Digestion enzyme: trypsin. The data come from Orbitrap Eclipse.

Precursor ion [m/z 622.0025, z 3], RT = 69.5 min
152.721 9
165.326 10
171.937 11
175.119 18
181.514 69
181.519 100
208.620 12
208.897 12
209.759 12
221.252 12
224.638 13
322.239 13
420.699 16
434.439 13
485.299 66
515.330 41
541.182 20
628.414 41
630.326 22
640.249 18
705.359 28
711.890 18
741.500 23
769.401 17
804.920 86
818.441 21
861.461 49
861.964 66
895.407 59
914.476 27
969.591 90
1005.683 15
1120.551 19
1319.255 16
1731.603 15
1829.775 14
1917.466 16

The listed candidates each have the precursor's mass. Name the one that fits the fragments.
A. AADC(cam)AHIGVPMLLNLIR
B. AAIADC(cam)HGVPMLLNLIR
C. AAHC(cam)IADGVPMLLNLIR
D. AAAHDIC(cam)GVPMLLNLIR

Option: B; peptide: AAIADC(cam)HGVPMLLNLIR.

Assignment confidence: 0.99
Assignments: 175.119 (y1) | 485.299 (y8(2+)) | 515.330 (y4) | 628.414 (y5) | 711.890 (y12(2+)) | 741.500 (y6) | 769.401 (y13(2+)) | 804.920 (y14(2+)) | 861.461 (y15(2+)) | 861.964 (y15(2+) isotope) | 895.407 (b9) | 969.591 (y8)
Likely co-fragmented peptide: C(cam)DKIIIGGGMIFTFYK, 3+, precursor 621.66. Ions: 630.326 (b5) | 705.359 (y5) | 818.441 (y6) | 914.476 (b9) | 1120.551 (y10)